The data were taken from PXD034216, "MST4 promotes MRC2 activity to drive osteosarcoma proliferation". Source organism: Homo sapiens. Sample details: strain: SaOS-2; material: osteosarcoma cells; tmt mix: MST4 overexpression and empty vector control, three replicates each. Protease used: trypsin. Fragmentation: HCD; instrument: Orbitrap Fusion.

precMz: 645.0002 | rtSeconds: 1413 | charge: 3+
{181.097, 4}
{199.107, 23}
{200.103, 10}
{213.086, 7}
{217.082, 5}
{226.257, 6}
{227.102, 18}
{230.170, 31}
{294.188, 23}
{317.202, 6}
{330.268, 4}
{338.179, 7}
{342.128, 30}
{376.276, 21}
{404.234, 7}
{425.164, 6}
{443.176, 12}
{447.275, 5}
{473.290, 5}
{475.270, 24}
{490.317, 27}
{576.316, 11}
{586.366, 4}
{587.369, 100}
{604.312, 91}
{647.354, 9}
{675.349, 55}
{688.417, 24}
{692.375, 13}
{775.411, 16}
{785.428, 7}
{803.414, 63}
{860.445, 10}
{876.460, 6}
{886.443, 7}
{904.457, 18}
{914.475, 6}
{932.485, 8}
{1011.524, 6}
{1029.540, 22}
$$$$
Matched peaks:
y1	376.28
y2	490.32
y3	587.37
y3++	294.19
y4	688.42
y6	932.49
y7	1029.54
b1	317.20
b2	404.23
b3	475.27
b4	604.31
b5	675.35
b6	803.41
b7	904.46
y2-NH3	473.29
y5-H2O	785.43
y6-H2O	914.48
y7-H2O	1011.52
b7-H2O	886.44
a3	447.28
a4	576.32
a5	647.35
a6	775.41
a7	876.46
int TP-H2O	181.10
int TP	199.11
int AQ	200.10
int DT	217.08
int PE	227.10
int PED	342.13
int TPED	443.18
cleaved tag	230.17
Best match: (+229.16)-SSAEAQTPEDTPNK(+229.16) (99%)
Share of listed intensity explained: 93%
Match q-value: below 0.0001